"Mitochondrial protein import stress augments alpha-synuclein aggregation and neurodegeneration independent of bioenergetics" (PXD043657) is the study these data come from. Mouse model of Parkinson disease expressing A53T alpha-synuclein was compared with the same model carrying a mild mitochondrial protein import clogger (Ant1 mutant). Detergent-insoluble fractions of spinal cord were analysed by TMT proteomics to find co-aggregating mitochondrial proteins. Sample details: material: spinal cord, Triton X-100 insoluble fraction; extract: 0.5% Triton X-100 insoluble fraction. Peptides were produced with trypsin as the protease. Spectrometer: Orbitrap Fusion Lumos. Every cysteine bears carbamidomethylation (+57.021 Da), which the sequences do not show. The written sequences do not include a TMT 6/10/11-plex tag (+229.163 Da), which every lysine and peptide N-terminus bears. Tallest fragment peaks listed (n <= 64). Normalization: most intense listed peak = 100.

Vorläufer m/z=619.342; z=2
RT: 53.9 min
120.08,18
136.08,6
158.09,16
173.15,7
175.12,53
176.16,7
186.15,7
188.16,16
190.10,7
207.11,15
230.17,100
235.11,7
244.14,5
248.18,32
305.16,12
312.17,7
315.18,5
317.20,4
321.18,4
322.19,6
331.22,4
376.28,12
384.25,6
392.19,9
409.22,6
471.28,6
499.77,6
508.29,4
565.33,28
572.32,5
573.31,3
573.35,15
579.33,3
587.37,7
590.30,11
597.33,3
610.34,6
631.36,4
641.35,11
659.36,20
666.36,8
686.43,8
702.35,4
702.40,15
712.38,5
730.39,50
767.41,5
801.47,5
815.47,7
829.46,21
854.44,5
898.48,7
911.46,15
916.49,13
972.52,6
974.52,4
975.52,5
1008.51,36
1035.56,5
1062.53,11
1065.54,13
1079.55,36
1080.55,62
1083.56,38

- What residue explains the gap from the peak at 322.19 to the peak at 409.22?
  Peak-to-peak difference 87.03; matches serine (S), residue mass 87.03.

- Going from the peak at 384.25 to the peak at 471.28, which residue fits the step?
  A residue mass of 87.03, that of serine (S), matches the observed gap of 87.03.

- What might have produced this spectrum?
  PGSTSAVSFR
Probability correct: 0.99

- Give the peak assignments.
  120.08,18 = Imm-F
136.08,6 = ?
158.09,16 = y1-NH3
173.15,7 = ?
175.12,53 = y1
176.16,7 = ?
186.15,7 = ?
188.16,16 = ?
190.10,7 = ?
207.11,15 = ?
230.17,100 = whole tag
235.11,7 = ?
244.14,5 = ?
248.18,32 = ?
305.16,12 = y2-NH3
312.17,7 = ?
315.18,5 = ?
317.20,4 = ?
321.18,4 = ?
322.19,6 = y2
331.22,4 = ?
376.28,12 = ?
384.25,6 = b2
392.19,9 = y3-NH3
409.22,6 = y3
471.28,6 = b3
499.77,6 = ?
508.29,4 = y4
565.33,28 = ?
572.32,5 = b4
573.31,3 = ?
573.35,15 = ?
579.33,3 = y5
587.37,7 = ?
590.30,11 = ?
597.33,3 = ?
610.34,6 = p-H2O++
631.36,4 = a5
641.35,11 = b5-H2O
659.36,20 = b5
666.36,8 = y6
686.43,8 = ?
702.35,4 = ?
702.40,15 = a6
712.38,5 = b6-H2O
730.39,50 = b6
767.41,5 = y7
801.47,5 = a7
815.47,7 = ?
829.46,21 = b7
854.44,5 = y8
898.48,7 = b8-H2O
911.46,15 = y9
916.49,13 = b8
972.52,6 = ?
974.52,4 = ?
975.52,5 = ?
1008.51,36 = ?
1035.56,5 = ?
1062.53,11 = ?
1065.54,13 = ?
1079.55,36 = ?
1080.55,62 = ?
1083.56,38 = ?

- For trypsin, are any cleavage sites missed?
  No missed cleavages.